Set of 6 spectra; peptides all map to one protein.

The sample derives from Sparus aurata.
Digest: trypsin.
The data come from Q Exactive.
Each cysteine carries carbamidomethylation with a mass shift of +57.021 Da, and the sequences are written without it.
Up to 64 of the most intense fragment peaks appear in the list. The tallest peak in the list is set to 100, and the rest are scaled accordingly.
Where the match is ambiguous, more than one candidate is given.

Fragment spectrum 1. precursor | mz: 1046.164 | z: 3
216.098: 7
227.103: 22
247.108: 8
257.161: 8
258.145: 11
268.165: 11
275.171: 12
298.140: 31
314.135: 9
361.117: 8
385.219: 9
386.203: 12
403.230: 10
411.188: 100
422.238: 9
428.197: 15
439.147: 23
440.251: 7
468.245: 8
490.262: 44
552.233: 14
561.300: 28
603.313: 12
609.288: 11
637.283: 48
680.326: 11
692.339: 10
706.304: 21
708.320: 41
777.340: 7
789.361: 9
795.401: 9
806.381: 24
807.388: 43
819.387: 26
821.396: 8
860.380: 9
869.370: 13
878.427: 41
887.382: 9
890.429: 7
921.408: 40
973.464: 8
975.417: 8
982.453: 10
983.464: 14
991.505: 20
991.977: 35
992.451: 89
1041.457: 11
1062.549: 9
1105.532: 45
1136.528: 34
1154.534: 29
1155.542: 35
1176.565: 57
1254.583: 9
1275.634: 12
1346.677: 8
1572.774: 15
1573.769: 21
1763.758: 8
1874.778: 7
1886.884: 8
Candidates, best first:
* YTAPAVCFMIPPTDPEAVAIADNMASQQK (99%)
Matched peaks:
411.188,int PPTD
992.451,y9
1176.565,y11
637.283,int PPTDPE
1105.532,y10
490.262,y4
921.408,y8
991.977,y19 2+
1155.542,b10 iso1
1136.528,b10-H2O
298.140,int PEA
1154.534,b10
561.300,y5
806.381,y7
439.147,int CFM
227.103,int PE
1573.769,y15 iso1
706.304,int PAVCFM
1572.774,y15
428.197,int PAVC
552.233,int CFMI
983.464,y19-NH3 2+
386.203,y3-NH3
1275.634,y12
603.313,b6
275.171,y2
1041.457,b9
268.165,int PAV
258.145,y2-NH3
692.339,y6
403.230,y3
789.361,y7-NH3
314.135,int PTD
385.219,y3-H2O
257.161,y2-H2O
468.245,int PEAVA
361.117,int DNM
1346.677,y13
247.108,b2-H2O
975.417,y9-NH3
216.098,int SQ

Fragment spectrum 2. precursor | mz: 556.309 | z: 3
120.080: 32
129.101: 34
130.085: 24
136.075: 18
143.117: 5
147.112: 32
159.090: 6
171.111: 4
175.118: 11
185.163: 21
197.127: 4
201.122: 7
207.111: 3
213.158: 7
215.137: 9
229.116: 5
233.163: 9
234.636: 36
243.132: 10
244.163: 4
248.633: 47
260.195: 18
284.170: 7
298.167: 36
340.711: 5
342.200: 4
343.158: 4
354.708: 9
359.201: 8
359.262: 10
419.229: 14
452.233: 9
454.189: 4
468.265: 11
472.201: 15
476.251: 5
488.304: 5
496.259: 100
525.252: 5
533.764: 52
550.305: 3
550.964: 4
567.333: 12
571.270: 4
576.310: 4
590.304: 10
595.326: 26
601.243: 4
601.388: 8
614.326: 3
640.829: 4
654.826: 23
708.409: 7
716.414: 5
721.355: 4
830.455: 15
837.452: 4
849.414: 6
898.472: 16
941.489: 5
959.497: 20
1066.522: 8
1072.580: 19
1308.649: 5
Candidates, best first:
* RTTHVLENDLEVLK (99%)
Matched peaks:
496.259,b4
533.764,b9 2+
248.633,b4 2+
298.167,b5 2+
129.101,y1-H2O
147.112,y1
595.326,b5
130.085,y1-NH3
654.826,b11 2+
185.163,int VL-CO
959.497,y8
1072.580,y9
260.195,y2
472.201,int LEND
830.455,y7
419.229,b7 2+
567.333,a5
468.265,a4
359.262,y3
243.132,int LE
590.304,b10 2+
354.708,b6 2+
215.137,int LE-CO
601.388,y5
359.201,b3
1066.522,b9
213.158,int VL
201.122,int DL-CO
708.409,b6
488.304,y4
476.251,b8 2+
525.252,b9-NH3 2+
716.414,y6
1308.649,b11
229.116,int DL
941.489,y8-H2O
837.452,b7
343.158,int NDL
342.200,int VLE
550.305,parent-H2O 3+

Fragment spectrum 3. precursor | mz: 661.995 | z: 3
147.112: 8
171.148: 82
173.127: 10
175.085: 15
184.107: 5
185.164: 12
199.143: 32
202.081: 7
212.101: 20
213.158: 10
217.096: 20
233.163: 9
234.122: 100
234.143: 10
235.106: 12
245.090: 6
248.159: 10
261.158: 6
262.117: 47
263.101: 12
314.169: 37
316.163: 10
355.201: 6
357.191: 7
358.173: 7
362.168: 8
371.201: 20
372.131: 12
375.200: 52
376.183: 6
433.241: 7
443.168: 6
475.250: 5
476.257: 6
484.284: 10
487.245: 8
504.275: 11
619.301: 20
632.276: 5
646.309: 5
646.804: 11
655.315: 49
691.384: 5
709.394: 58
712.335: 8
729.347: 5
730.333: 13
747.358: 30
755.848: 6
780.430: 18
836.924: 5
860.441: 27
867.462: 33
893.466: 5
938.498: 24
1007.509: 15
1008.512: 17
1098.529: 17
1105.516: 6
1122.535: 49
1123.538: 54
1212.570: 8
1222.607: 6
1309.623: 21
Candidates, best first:
* NFLVSNPNCASAPQLHSK (99%)
Matched peaks:
234.122,a2
709.394,y6
375.200,b3
655.315,y12 2+
262.117,b2
867.462,y8
938.498,y9
1309.623,y12
212.101,int NP
371.201,y3
780.430,y7
1098.529,y10
372.131,int PNC
185.164,int LV-CO
646.804,y12-NH3 2+
234.143,y2
213.158,int LV
484.284,y4
233.163,int FL-CO
147.112,y1
1212.570,y11
712.335,y13 2+
202.081,int SN
358.173,b3-NH3
357.191,b3-H2O
261.158,int FL
755.848,y14 2+
355.201,y6 2+
443.168,int PNCA
245.090,b2-NH3
476.257,int PQLH
691.384,y6-H2O
646.309,y12-H2O 2+
184.107,int NP-CO
Another precursor seems to contribute: VVDFLQDQQTK (2+, m/z 660.84): b2 199.143, y2 248.159, b3 314.169, y4 504.275, y5 619.301, y6 747.358, y7 860.441, y8 1007.509, y9 1122.535

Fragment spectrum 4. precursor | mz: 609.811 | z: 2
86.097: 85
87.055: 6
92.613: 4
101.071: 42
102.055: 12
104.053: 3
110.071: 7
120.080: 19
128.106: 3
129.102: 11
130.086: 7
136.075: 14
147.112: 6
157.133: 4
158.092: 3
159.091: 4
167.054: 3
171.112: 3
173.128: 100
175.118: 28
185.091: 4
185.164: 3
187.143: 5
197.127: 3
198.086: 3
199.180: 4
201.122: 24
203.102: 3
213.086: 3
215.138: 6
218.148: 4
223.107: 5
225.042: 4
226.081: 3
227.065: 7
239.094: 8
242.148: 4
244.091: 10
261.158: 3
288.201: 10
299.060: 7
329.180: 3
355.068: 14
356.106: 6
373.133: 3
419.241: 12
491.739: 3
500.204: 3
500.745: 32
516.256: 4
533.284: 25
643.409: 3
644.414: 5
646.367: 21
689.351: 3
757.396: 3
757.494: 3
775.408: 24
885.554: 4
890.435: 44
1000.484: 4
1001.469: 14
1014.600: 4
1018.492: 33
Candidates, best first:
* SLQDELNMLR (99%)
Matched peaks:
173.128,a2
86.097,immonium L/I
890.435,y7
101.071,immonium Q
1018.492,y8
500.745,y8-H2O 2+
175.118,y1
533.284,y4
201.122,b2
775.408,y6
646.367,y5
1001.469,y8-NH3
102.055,immonium E
419.241,y3
244.091,int QD
288.201,y2
87.055,immonium N
242.148,int LQ
516.256,y4-NH3
1000.484,y8-H2O
104.053,immonium M
158.092,y1-NH3
373.133,int QDE
757.396,y6-H2O
329.180,b3

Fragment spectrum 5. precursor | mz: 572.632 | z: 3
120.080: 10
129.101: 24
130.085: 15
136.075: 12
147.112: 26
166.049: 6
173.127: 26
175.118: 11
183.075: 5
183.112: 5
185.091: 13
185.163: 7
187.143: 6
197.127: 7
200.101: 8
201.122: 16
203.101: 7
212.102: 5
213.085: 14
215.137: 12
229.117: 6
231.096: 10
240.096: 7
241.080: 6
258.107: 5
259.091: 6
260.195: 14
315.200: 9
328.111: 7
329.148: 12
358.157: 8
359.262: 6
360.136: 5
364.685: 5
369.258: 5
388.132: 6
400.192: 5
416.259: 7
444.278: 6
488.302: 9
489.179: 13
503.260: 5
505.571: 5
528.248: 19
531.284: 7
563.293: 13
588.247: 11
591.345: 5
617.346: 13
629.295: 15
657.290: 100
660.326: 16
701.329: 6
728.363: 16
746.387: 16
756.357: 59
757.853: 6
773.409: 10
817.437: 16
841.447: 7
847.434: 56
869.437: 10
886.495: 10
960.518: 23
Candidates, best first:
* NREQEVITEEEVIK (99%)
Matched peaks:
657.290,b5
756.357,b6
847.434,y7
147.112,y1
129.101,y1-H2O
960.518,y8
528.248,b4
201.122,int EV-CO
746.387,y6
728.363,a6
629.295,a5
130.085,y1-NH3
213.085,int TE-H2O
260.195,y2
489.179,int TEEE
617.346,y5
215.137,int IT
329.148,b5 2+
231.096,int TE
869.437,b7
488.302,y4
358.157,int EEV
841.447,a7
197.127,int IT-H2O
203.101,int TE-CO
240.096,int EQ-H2O
241.080,int EE-H2O
259.091,int EE
388.132,int EEE
359.262,y3
187.143,int IT-CO
229.117,int EV
258.107,int EQ
360.136,int TEE
400.192,b3

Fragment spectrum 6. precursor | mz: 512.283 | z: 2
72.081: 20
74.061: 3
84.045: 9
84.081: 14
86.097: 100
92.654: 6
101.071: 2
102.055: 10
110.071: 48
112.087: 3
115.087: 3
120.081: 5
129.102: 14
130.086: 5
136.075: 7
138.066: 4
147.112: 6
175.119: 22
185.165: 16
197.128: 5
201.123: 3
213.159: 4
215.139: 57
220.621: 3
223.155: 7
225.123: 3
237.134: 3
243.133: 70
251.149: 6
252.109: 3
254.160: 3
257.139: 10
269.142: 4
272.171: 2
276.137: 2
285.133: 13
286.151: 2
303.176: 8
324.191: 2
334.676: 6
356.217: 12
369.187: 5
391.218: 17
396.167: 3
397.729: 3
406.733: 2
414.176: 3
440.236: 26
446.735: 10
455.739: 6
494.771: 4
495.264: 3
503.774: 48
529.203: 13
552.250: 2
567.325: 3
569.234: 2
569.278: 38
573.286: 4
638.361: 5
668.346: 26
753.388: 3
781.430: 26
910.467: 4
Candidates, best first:
* LELVEHQR (99%)
Matched peaks:
86.097,immonium L/I
243.133,b2
215.139,a2
110.071,immonium H
569.278,y4
440.236,y3
781.430,y6
668.346,y5
175.119,y1
72.081,immonium V
391.218,y6 2+
185.165,int LV-CO
356.217,b3
102.055,immonium E
446.735,y7-H2O 2+
84.045,immonium E-H2O
303.176,y2
334.676,y5 2+
455.739,y7 2+
213.159,int LV
910.467,y7
225.123,b2-H2O
112.087,immonium R-NH3
552.250,y4-NH3
286.151,y2-NH3
101.071,immonium Q
276.137,y4-H2O 2+

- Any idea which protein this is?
  Periplakin (PPL, A0A671V0I1).